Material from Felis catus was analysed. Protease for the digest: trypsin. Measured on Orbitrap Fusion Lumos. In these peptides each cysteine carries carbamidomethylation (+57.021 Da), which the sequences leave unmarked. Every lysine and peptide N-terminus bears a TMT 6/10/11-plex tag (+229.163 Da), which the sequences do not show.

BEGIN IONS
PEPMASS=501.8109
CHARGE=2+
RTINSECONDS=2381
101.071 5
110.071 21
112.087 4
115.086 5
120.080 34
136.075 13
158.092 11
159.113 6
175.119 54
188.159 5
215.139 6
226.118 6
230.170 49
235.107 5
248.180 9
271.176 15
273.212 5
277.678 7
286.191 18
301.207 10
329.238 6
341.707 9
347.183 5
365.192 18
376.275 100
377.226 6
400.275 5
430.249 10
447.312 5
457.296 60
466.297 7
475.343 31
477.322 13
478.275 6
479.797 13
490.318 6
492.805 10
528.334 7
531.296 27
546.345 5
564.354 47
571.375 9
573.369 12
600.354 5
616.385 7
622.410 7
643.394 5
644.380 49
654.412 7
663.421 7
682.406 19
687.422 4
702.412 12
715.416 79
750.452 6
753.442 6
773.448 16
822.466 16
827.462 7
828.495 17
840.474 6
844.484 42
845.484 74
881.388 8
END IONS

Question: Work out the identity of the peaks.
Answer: 175.119 y1 +R, 573.369 y5, 702.412 y6 +E, 301.207 b1 +A, 430.249 b2 +E, 531.296 b3 +T, 644.380 b4 +L, 715.416 b5 +A, 828.495 b6 +L, 158.092 y1-NH3, 271.176 y2-NH3, 273.212 a1, 616.385 a4, 687.422 a5, 492.805 p-H2O++, 112.087 imm(R-NH3), 230.170 tag ion

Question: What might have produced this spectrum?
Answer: AETLALR
Confidence: almost certain, 99%
Also possible: none

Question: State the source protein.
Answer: 5-phosphohydroxy-L-lysine phospho-lyase (PHYKPL, A0ABI7ZHB7), residues 9 to 15.

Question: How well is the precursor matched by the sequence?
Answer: The theoretical value, m/z 501.8109, yields a relative error of 0.0 ppm.

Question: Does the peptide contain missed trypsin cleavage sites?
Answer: It has none.